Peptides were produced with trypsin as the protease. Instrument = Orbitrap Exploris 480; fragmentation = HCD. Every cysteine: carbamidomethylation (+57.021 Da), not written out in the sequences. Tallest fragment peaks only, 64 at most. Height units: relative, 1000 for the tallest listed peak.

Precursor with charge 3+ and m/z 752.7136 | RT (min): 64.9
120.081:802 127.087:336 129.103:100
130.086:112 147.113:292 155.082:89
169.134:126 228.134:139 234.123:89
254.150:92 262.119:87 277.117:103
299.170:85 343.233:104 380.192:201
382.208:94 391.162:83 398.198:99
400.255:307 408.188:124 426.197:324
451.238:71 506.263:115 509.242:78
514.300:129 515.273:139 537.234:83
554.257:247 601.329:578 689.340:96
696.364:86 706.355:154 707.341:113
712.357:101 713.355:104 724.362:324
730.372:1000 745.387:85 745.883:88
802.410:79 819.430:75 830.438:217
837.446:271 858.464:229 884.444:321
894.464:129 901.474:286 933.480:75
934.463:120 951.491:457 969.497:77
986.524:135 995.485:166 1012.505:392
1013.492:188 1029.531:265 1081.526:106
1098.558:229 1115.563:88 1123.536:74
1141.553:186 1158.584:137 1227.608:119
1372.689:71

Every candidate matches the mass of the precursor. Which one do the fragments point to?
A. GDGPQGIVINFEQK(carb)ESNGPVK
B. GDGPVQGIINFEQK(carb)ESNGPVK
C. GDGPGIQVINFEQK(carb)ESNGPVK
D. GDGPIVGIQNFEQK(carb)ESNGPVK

The answer is B.

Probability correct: 0.90
Peaks accounted for: immonium F at 120.081; internal-GP-CO at 127.087; y1-H2O at 129.103; y1-NH3 at 130.086; y1 at 147.113; internal-GP at 155.082; internal-VQ at 228.134; internal-NF-CO at 234.123; internal-GPV at 254.150; internal-NF at 262.119; internal-FE at 277.117; internal-QGI at 299.170; y3 at 343.233; internal-GPVQ at 382.208; internal-NFE at 391.162; y4 at 400.255; b5-H2O at 408.188; b5 at 426.197; y8²⁺ at 451.238; y9-H2O²⁺ at 506.263; y5 at 514.300; y9²⁺ at 515.273; b6-NH3 at 537.234; b6 at 554.257; y6 at 601.329; a8 at 696.364; b8-H2O at 706.355; b8-NH3 at 707.341; y7-H2O at 712.357; b8 at 724.362; y7 at 730.372; b9-H2O at 819.430; b9 at 837.446; y8-NH3 at 884.444; y8 at 901.474; b10-H2O at 933.480; b10-NH3 at 934.463; b10 at 951.491; y9-NH3 at 1012.505; y9 at 1029.531; b11-NH3 at 1081.526; b11 at 1098.558; y10-NH3 at 1141.553; y10 at 1158.584; b12 at 1227.608